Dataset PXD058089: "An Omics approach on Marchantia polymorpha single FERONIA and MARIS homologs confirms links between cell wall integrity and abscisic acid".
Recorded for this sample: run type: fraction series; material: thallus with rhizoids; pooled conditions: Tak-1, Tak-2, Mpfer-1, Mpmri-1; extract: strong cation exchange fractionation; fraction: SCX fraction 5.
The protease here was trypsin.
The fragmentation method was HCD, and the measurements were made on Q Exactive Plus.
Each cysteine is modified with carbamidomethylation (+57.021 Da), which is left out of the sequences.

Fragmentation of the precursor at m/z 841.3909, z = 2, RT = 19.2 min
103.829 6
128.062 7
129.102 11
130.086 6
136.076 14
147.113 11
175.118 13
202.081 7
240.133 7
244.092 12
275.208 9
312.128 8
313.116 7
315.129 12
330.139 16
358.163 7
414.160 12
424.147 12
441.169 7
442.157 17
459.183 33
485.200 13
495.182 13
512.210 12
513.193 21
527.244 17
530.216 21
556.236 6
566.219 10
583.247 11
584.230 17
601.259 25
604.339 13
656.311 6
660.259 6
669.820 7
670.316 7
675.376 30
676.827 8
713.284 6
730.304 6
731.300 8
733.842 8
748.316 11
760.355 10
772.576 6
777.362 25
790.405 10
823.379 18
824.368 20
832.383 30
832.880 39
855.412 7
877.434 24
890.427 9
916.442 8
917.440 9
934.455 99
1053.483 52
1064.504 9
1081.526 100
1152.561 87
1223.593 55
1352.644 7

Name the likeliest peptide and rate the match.
AGSNEAAFGSDASNQKK
Probability correct: 99%

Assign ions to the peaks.
ion	m/z
y10	1081.526
y9	934.455
y11	1152.561
y12	1223.593
precursor-NH3++	832.880
b5	459.183
y6	675.376
precursor-H2O++	832.383
b7	601.259
y15++	777.362
y8	877.434
b6	530.216
b6-NH3	513.193
b5-NH3	442.157
b7-NH3	584.230
b4	330.139
y5	604.339
int(NEA)	315.129
b6-H2O	512.210
int(NE)	244.092
b7-H2O	583.247
y1	147.113
y1-H2O	129.102
b8	748.316
y7	790.405
y9-NH3	917.440
y2	275.208
y10-NH3	1064.504
b4-H2O	312.128
y14++	733.842
y9-H2O	916.442
b8-NH3	731.300
y13++	676.827
b5-H2O	441.169
b4-NH3	313.116
y13	1352.644
int(SN)	202.081
y1-NH3	130.086
b8-H2O	730.304

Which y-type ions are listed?
y1, y2, y5, y6, y7, y8, y9, y10, y11, y12, y13, y14 and y15.

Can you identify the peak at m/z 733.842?
Peak at m/z 733.842, assigned y14++: the last 14 residues (NEAAFGSDASNQKK), charge 2+.